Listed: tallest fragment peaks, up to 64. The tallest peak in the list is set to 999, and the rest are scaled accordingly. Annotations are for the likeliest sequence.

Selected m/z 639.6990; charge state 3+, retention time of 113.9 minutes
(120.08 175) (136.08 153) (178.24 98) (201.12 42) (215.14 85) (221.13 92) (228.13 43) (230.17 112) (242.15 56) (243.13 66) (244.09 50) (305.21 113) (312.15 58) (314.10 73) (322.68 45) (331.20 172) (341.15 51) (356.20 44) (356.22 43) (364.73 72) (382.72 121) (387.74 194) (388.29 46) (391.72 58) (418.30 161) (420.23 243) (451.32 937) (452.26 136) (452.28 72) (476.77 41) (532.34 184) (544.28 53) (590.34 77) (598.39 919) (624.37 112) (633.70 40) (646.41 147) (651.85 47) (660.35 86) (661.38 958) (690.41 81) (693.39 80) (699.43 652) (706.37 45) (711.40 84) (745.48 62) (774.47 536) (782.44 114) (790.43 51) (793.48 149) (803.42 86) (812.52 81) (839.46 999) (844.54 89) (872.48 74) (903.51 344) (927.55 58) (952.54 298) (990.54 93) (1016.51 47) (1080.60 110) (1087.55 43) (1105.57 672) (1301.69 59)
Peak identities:
* 451.32 = y1+ +K[TMTpro]
* 598.39 = y2+ +F
* 699.43 = y3+ +T
* 812.52 = y4+ +L
* 927.55 = y5+ +D
* 418.30 = b1+ +[TMTpro]-L
* 532.34 = b2+ +N
* 661.38 = b3+ +E
* 774.47 = b4+ +L
* 903.51 = b5+ +E
* 990.54 = b6+ +S
* 1105.57 = b7+ +D
* 1087.55 = b7-H2O+
* 1301.69 = b9-H2O+
* 633.70 = prec-H2O+++
* 215.14 = internal LT
* 243.13 = internal EL
* 244.09 = internal NE
* 120.08 = immonium F
* 305.21 = intact tag
Top hit: [TMTpro]-LNELESDLTFK[TMTpro] [0.99]
Modified residues: a TMTpro tag on the N-terminus and a TMTpro tag on K11
Formula: C74[13C]14H143N15[15N]4O27
Calculated monoisotopic mass: 1916.0752 Da
Mass error: -0.0 ppm
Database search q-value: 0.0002
Source protein: Pyridoxal-dependent decarboxylase domain-containing protein 1 (PDXDC1, Q6P996)
Residues: 552-562
Species: Homo sapiens

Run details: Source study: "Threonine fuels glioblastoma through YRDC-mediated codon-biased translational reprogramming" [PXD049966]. Biological source: Homo sapiens. Sample details: strain: GSC456; material: glioblastoma stem cells; health: glioblastoma; fraction: 04. The proteins underwent trypsin digestion. For these measurements the instrument was Orbitrap Fusion Lumos and fragmentation was done by HCD.